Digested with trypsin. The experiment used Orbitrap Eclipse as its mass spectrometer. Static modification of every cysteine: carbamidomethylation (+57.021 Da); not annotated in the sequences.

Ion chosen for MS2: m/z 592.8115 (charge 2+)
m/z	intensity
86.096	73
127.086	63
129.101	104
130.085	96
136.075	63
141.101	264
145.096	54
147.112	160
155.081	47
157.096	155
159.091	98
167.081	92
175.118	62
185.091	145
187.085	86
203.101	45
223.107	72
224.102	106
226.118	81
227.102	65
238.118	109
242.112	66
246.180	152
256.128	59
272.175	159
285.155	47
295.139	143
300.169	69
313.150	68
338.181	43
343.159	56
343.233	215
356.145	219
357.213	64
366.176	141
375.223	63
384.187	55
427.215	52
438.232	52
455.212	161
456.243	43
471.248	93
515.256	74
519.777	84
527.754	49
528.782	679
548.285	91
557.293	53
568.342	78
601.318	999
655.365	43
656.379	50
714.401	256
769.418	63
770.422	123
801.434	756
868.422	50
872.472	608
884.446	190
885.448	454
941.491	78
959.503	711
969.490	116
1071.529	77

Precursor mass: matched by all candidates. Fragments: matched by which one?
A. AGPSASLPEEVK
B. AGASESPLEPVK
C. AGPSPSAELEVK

Best fit: A
Matched b and y ions: 13 for A, 5 for B and 9 for C.

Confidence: 0.99
Identified fragments: imm. L/I at 86.096, GP-CO internal at 127.086, y1-H2O at 129.101, y1-NH3 at 130.085, y1 at 147.112, GP internal at 155.081, PS-CO internal at 157.096, PS-H2O internal at 167.081, PS internal at 185.091, GPS-H2O internal at 224.102, b3 at 226.118, PE internal at 227.102, PSA-H2O internal at 238.118, GPS internal at 242.112, y2 at 246.180, PSA internal at 256.128, a4 at 285.155, b4-H2O at 295.139, b4 at 313.150, PSAS internal at 343.159, PEE internal at 356.145, y3-H2O at 357.213, b5-H2O at 366.176, y3 at 375.223, b5 at 384.187, SLPE internal at 427.215, PEEV internal at 455.212, PSASL internal at 456.243, y9-H2O++ at 471.248, y10-H2O++ at 519.777, y10++ at 528.782, y11-H2O++ at 548.285, y11++ at 557.293, y5 at 601.318, y6 at 714.401, y7 at 801.434, y8 at 872.472, y9-H2O at 941.491, y9 at 959.503